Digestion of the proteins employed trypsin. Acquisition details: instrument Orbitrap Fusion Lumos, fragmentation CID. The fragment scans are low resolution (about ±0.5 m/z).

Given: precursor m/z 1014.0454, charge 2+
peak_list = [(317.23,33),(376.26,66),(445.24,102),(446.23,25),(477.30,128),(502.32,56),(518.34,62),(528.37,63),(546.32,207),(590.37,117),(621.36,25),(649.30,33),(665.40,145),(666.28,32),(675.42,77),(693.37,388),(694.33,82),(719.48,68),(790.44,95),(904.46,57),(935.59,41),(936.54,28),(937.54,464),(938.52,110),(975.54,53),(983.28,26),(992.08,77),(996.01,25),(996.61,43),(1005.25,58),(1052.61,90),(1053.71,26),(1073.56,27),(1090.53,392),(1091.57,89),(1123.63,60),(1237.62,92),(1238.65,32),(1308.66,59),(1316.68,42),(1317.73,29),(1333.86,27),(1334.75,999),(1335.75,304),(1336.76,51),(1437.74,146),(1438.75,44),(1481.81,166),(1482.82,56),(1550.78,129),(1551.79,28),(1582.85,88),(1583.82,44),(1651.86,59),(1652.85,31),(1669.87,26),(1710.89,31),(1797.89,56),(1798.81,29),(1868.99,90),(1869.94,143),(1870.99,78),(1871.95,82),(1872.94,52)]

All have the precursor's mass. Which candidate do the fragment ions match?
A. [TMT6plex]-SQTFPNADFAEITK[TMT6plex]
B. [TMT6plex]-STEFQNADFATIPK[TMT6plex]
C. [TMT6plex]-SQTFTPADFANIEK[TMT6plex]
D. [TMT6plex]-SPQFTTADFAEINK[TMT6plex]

A
Count of matched b and y ions: 24 for A, 9 for B, 10 for C and 6 for D.

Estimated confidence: almost certain
Fragment annotation: b1 317.23; y1 376.26; b2 445.24; b2 M+1 446.23; y2 477.30; a3 518.34; b3-H2O 528.37; b3 546.32; y3 590.37; a4 665.40; b4-H2O 675.42; b4 693.37; b4 M+1 694.33; y4 719.48; b5 or y5 790.44; b6 904.46; y6 937.54; y6 M+1 938.52; b7 975.54; precursor-H2O^2+ 1005.25; y7 1052.61; y7 M+1 1053.71; b8-NH3 1073.56; b8 1090.53; b8 M+1 1091.57; y8 1123.63; y9 or b9 1237.62; b10 1308.66; y10-H2O 1316.68; y10 1334.75; y10 M+1 1335.75; b11 1437.74; b11 M+1 1438.75; y11 1481.81; y11 M+1 1482.82; b12 1550.78; b12 M+1 1551.79; y12 1582.85; y12 M+1 1583.82; b13 1651.86; b13 M+1 1652.85; y13 1710.89